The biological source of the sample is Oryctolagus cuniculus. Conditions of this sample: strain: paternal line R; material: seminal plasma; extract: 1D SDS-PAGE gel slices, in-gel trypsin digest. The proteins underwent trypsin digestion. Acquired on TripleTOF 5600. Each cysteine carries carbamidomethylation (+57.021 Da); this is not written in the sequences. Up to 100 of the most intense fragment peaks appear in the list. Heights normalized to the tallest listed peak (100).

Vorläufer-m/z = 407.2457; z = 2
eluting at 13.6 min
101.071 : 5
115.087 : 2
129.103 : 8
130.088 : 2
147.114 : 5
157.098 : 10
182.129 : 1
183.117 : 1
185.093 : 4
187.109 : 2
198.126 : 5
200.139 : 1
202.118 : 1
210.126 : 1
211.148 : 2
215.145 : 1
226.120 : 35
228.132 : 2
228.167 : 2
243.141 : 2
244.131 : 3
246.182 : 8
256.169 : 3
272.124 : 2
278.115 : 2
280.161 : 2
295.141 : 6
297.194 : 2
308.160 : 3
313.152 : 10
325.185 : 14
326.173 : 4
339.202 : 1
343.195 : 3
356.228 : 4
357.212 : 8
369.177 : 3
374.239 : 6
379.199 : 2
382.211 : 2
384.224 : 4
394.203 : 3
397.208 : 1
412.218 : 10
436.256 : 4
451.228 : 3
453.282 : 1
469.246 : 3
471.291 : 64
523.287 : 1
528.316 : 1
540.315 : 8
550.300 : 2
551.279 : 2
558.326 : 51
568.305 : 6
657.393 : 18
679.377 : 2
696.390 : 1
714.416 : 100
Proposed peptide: VGVSPQVK, almost certain
Calculated mass: 812.4756 Da
Share of listed intensity explained: 88%
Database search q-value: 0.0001
Stretches of unproven order: none
Peak identities:
ion	m/z
Q immonium	101.071
a2	129.103
y1-NH3	130.088
y1	147.114
b2	157.098
int. SP	185.093
int. VS	187.109
int. PQ-CO	198.126
int. QV-CO	200.139
int. PQ	226.120
int. QV	228.132
a3	228.167
int. GVS	244.131
y2	246.182
b3	256.169
int. SPQ-H2O	295.141
int. SPQ	313.152
b4-H2O	325.185
b4	343.195
y3-H2O	356.228
y3-NH3	357.212
y3	374.239
int. VSPQ	412.218
y4-H2O	453.282
y4	471.291
y5-H2O	540.315
b6-H2O	550.300
b6-NH3	551.279
y5	558.326
b6	568.305
y6	657.393
y7-H2O	696.390
y7	714.416